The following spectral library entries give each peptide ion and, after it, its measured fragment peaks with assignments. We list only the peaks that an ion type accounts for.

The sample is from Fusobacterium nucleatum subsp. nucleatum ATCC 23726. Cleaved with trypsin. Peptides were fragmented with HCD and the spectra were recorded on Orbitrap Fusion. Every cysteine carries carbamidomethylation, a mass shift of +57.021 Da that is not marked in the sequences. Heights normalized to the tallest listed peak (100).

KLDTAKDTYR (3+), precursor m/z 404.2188
136.076 39 Y immonium
175.119 45 y1
321.158 17 y2-NH3
338.187 22 y2
427.716 23 y7++
439.233 73 y3
440.243 21 b4-H2O
554.259 100 y4
682.354 50 y5
753.396 29 y6
ID confidence: 99%

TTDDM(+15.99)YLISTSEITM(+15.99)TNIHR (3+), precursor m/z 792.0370
185.091 18 b2-H2O
203.103 33 b2
312.178 44 y2
378.098 51 int(DDM(+15.99))
405.163 19 a4
433.158 21 b4
541.165 20 int(DDM(+15.99)Y)
640.359 57 y5
703.346 21 y12++
723.389 41 y6-CH4SO
787.391 34 y6
824.439 100 y7-CH4SO
888.442 93 y7
1001.520 37 y8
1130.565 23 y9
1153.594 29 y10-CH4SO
1405.675 44 y12
ID confidence: 99%